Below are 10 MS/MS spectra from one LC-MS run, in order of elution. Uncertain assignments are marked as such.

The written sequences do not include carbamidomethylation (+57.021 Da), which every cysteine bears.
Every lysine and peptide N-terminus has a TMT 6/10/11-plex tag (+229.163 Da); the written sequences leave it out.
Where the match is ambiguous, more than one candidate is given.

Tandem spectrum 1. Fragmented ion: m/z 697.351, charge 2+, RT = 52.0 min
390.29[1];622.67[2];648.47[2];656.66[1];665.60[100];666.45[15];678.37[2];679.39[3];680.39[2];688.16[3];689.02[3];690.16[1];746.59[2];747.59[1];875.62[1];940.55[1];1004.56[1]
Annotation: 648.47 [b4]
Matches:
  AM[+15.9949]AEVQEQSR 90%
Monoisotopic mass: 1392.6870 Da; Bond coverage: 1 of 9; Observed mass: 1392.687 Da

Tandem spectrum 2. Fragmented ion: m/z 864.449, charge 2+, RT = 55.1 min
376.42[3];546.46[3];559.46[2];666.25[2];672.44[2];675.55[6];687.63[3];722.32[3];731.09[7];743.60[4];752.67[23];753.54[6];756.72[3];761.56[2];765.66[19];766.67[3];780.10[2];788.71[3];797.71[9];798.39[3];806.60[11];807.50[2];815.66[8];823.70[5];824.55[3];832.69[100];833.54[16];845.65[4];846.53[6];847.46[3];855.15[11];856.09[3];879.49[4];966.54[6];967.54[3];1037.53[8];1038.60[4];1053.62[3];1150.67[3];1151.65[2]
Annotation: 376.42 [y1 +K], 546.46 [y3 +AV], 675.55 [y4 +E], 1053.62 [b8], 1150.67 [y9-H2O], 855.15 [precursor-H2O++]
Matches:
  TTQGM[+15.9949]SSDEAVK 90%
Monoisotopic mass: 1726.8813 Da; Bond coverage: 3 of 11; Observed mass: 1726.883 Da

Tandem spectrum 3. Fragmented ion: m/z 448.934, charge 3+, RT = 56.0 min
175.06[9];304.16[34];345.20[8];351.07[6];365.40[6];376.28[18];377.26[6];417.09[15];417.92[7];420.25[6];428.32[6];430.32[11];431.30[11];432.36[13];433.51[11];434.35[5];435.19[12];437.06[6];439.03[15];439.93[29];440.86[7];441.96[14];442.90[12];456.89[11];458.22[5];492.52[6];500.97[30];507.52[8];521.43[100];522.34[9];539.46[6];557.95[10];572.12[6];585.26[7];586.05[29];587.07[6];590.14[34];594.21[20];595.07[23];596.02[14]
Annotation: 175.06 [y1 +R], 304.16 [y2 +E], 500.97 [y6++], 345.20 [b1 +D], 458.22 [b2 +L], 456.89 [b4++ +PK], 521.43 [b5++ +E], 586.05 [b6++ +E], 430.32 [a2]
Matches:
  DLPKEER 95%
Monoisotopic mass: 1343.7815 Da; Bond coverage: 5 of 6; Observed mass: 1343.780 Da

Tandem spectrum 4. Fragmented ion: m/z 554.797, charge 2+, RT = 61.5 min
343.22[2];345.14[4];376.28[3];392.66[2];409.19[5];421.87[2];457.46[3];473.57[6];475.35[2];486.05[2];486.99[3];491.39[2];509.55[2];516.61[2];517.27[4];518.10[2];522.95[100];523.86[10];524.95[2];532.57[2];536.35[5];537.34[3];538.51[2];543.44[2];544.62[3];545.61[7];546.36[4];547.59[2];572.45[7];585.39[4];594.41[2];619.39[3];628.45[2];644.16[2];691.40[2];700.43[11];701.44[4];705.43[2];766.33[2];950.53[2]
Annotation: 409.19 [y3 +M[+15.9949]SR], 766.33 [y6 +LED], 585.39 [b3 +LLE], 700.43 [b4 +D], 701.44 [b4 13C]
Matches:
  LLEDM[+15.9949]SR 90%
Monoisotopic mass: 1107.5797 Da; Bond coverage: 3 of 6; Observed mass: 1107.579 Da

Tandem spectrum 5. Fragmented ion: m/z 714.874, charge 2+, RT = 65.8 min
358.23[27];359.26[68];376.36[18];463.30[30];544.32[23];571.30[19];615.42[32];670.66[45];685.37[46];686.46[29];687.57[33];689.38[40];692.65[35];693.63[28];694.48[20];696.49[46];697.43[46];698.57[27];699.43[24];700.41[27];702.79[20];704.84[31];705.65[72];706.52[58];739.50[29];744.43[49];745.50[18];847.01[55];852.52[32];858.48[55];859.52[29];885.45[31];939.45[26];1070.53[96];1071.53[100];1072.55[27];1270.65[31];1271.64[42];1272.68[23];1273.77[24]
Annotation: 359.26 [y3 +ALR], 571.30 [y5 +PD], 685.37 [y6 +N], 885.45 [y8 +AE], 1071.53 [y9 +W], 358.23 [b1 +Q], 544.32 [b2 +W], 615.42 [b3 +A], 744.43 [b4 +E], 858.48 [b5 +N], 1070.53 [b7 +PD], 705.65 [precursor-H2O++], 745.50 [b4 13C], 859.52 [b5 13C], 1072.55 [y9 13C]
Matches:
  QWAENPDALR 99%
Monoisotopic mass: 1427.7360 Da; Bond coverage: 6 of 9; Observed mass: 1427.733 Da

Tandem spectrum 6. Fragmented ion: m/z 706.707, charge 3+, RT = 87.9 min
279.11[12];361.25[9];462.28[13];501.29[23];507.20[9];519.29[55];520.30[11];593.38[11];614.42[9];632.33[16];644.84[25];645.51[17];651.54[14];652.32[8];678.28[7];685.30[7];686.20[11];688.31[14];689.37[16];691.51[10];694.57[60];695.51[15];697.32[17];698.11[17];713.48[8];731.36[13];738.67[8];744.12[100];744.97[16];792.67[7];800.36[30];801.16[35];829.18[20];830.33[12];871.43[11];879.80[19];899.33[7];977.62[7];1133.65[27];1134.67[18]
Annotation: 361.25 [y3 +GER], 519.29 [y5 +GT], 632.33 [y6 +L], 731.36 [y7 +V], 977.62 [y9 +FV], 871.43 [y16++], 644.84 [b9++], 694.57 [b10++ +V], 744.12 [b11++ +V], 800.36 [b12++ +L], 829.18 [b13++ +G], 879.80 [b14++ +T], 501.29 [y5-H2O], 614.42 [y6-H2O], 713.48 [y7-H2O], 685.30 [b10-H2O++], 462.28 [y4 or a2], 520.30 [y5 13C]
Matches:
  FLSYSDAQFVVLGTGER 99%
Monoisotopic mass: 2117.0996 Da; Bond coverage: 8 of 16; Observed mass: 2117.099 Da

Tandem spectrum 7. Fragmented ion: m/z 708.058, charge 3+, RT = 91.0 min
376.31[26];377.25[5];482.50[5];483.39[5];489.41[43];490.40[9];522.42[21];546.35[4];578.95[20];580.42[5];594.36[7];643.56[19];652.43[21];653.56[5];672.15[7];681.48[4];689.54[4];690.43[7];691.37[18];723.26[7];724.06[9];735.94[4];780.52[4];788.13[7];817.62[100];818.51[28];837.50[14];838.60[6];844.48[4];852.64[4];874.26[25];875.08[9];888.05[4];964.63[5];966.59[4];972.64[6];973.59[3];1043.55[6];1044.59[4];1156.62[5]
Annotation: 376.31 [y1 +K], 489.41 [y2 +L], 652.43 [y3 +Y], 780.52 [y4 +Q], 837.50 [y5 +G], 966.59 [y6 +E], 844.48 [b5], 972.64 [b6 +Q], 1043.55 [b7 +A], 522.42 [b7++], 1156.62 [b8 +L], 578.95 [b8++], 643.56 [b9++ +E], 735.94 [b11++ +GQ], 817.62 [b12++ +Y], 874.26 [b13++ +L], 377.25 [y1 13C], 490.40 [y2 13C], 653.56 [y3 13C], 838.60 [y5 13C], 973.59 [b6 13C], 1044.59 [b7 13C]
Matches:
  GWEELQALEGQYLK 99%
Monoisotopic mass: 2121.1512 Da; Bond coverage: 9 of 13; Observed mass: 2121.152 Da

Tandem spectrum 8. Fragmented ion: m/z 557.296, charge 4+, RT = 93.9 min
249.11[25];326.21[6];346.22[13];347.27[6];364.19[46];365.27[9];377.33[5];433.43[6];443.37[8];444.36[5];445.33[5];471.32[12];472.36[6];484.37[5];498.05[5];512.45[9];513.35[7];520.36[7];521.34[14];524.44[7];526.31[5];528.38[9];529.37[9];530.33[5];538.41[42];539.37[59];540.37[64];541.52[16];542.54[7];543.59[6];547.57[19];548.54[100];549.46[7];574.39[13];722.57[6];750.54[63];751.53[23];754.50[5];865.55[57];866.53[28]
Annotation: 364.19 [y7++], 538.41 [y11++], 750.54 [b12++], 539.37 [y5-H2O], 540.37 [y5-NH3], 541.52 [y5-NH3 13C]
Matches:
  EYDNLESAGYGAVALVGLR 60%
Observed mass: 2225.155 Da

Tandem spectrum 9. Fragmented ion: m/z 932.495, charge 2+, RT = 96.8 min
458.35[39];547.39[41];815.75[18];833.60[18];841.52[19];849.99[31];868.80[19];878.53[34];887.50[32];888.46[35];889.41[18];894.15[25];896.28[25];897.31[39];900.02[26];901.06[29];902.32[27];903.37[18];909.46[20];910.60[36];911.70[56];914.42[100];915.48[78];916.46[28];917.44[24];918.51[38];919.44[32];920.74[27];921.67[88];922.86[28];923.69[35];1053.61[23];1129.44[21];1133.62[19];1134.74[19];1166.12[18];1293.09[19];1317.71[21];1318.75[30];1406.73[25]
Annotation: 458.35 [y4], 1317.71 [y11], 547.39 [b3 +TTD], 841.52 [b5 +FF], 1406.73 [b10], 1134.74 [a8], 923.69 [precursor-H2O++]
Matches:
  TTDFFHALEDALVR 90%
Monoisotopic mass: 1862.9730 Da; Bond coverage: 3 of 13; Observed mass: 1862.975 Da

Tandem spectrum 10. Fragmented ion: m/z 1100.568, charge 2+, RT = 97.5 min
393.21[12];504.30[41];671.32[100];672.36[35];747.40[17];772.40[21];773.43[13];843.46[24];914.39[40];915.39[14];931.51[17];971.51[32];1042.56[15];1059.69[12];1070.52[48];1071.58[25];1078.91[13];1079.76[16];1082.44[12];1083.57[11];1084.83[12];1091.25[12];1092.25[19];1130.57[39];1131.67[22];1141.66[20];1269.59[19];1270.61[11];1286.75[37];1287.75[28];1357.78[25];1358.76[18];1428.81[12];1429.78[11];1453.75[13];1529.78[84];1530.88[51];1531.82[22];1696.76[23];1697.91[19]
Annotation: 504.30 [y4], 747.40 [y6 +QD], 931.51 [y8 +AI], 1059.69 [y9 +Q], 1130.57 [y10 +A], 1286.75 [y12 +GV], 1357.78 [y13 +A], 1428.81 [y14 +A], 1529.78 [y15 +T], 393.21 [b1 +Y], 671.32 [b3 +YD], 772.40 [b4 +T], 843.46 [b5 +A], 914.39 [b6 +A], 971.51 [b7 +G], 1070.52 [b8 +V], 1141.66 [b9 +A], 1269.59 [b10 +Q], 1453.75 [b12 +AI], 1696.76 [b14 +QD], 1042.56 [a8 or y9-NH3], 672.36 [b3 13C], 773.43 [b4 13C], 915.39 [b6 13C], 1071.58 [b8 13C], 1131.67 [y10 13C], 1270.61 [b10 13C], 1287.75 [y12 13C], 1358.76 [y13 13C], 1429.78 [y14 13C], 1530.88 [y15 13C], 1697.91 [b14 13C]
Matches:
  YYDTAAGVAQAIQDMVVR 99%
Monoisotopic mass: 2199.1197 Da; Bond coverage: 11 of 17; Observed mass: 2199.121 Da

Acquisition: Sampled organism(s): Synechococcus elongatus PCC 7942 = FACHB-805. The sample: strain: PCC 7942; time: dawn; extract: insoluble pellet fraction. Digestion: trypsin. MS/MS on Orbitrap Fusion Lumos, fragmentation by CID. MS2 resolution: low (0.5 m/z tolerance).